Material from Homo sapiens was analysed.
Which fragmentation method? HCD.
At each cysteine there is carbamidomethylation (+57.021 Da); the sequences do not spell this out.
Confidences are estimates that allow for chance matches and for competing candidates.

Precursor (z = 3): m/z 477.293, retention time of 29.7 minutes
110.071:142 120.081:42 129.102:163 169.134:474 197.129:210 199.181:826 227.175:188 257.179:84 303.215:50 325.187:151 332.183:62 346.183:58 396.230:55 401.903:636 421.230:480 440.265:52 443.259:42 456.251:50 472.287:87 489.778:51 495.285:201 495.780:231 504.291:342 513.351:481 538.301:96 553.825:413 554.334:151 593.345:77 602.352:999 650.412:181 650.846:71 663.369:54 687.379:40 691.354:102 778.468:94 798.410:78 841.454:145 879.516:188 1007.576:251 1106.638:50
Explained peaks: 602.352 is y10++, 199.181 is a2, 401.903 is y10+++, 513.351 is y4, 169.134 is int. PV-CO, 553.825 is y9++, 504.291 is y8++, 1007.576 is y8, 495.780 is y8-NH3++, 197.129 is int. PV, 495.285 is y8-H2O++, 879.516 is y7, 227.175 is b2, 650.412 is y5, 129.102 is y1-H2O, 325.187 is int. PVQ, 110.071 is Imm-H, 691.354 is int. PVQTQH, 778.468 is y6, 257.179 is y4++, 593.345 is y10-H2O++, 440.265 is y7++, 303.215 is y2, 1106.638 is y9
Call: LIPVQTQHPIRK [almost certain]
Mods: none
Molecular formula: C65H112N20O16
Intensity explained: 81%
Cleavages seen: 8 of 11
Source protein: Glucose-6-phosphate isomerase (GPI, P06744)
Neutral mass: 1428.857 Da
Residues the ladder does not order: P9-I10, R11-K12